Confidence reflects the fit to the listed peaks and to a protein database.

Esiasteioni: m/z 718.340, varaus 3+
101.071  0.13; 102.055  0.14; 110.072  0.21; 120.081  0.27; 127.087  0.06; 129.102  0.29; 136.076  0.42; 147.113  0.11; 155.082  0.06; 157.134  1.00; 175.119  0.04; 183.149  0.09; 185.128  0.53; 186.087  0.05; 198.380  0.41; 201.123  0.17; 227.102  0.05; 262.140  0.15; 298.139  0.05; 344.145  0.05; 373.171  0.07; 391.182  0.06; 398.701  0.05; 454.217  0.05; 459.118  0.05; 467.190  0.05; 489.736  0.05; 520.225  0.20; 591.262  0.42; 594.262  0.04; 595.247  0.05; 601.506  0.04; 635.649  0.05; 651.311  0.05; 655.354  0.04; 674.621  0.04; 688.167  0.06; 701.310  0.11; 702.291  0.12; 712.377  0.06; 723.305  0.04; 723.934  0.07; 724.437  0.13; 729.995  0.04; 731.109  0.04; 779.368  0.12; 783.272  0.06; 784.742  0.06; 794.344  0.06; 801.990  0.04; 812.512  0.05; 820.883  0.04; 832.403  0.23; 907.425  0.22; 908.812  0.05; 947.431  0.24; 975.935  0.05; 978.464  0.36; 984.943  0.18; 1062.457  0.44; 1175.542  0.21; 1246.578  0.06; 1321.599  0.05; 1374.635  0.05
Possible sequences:
* ALQ[+0.9840]EAHQQALDDLQAEEDK (probable, 90%)
* ALQEAHQ[+0.9840]QALDDLQAEEDK (outside chance, 10%)
Backbone bonds with an ion: 13 of 18 | Order not shown by the fragments: A1-L2, Q3-H6, L13-Q14
Fragment annotation (top candidate):
mz,ion
101.071,immonium Q
102.055,immonium E
110.072,immonium H
129.102,y1-18
147.113,y1
157.134,a2
185.128,b2
262.140,y2
344.145,internal LDD
373.171,y3-18
391.182,y3
454.217,b8^2
467.190,internal Q[+0.9840]EAH
489.736,b9^2
520.225,y4
591.262,y5
651.311,b6
701.310,y6-18
702.291,y6-17
779.368,b7
832.403,y7
907.425,b8
947.431,y8
975.935,y17-18^2
978.464,b9
984.943,y17^2
1062.457,y9
1175.542,y10
1246.578,y11
1321.599,b12
1374.635,y12

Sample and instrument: Species of origin: Homo sapiens. The sample: strain: HEK293; material: cells; fraction: 05. Digestion enzyme: trypsin. Fragment ions were generated by HCD.